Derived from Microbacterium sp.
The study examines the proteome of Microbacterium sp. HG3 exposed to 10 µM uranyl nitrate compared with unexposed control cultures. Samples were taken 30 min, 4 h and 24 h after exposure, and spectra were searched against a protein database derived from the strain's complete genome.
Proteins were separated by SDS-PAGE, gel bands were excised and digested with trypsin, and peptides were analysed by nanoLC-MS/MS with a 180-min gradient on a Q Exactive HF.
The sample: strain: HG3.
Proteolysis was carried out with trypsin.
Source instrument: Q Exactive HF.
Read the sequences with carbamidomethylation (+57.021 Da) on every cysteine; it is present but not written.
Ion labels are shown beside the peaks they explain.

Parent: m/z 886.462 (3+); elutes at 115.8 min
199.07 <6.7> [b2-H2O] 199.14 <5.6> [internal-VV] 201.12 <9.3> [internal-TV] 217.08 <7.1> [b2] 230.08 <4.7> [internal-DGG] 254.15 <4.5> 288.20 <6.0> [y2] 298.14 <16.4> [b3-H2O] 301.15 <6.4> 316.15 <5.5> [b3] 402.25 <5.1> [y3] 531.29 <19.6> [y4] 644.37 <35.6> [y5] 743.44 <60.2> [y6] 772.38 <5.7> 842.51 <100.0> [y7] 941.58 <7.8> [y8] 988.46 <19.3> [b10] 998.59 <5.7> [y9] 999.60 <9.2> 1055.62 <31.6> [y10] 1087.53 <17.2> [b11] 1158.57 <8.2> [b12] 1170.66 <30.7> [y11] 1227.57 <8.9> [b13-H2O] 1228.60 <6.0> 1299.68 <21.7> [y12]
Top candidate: DTVGESAKEAVASLEDGGVVVIENLR
Posterior probability: 99%
Mods: none | Backbone bonds with an ion: 16 of 25 | Measured neutral mass: 2656.364 Da | Residues whose order the peaks leave open: D1-T2, G4-A10, S13-L14, L25-R26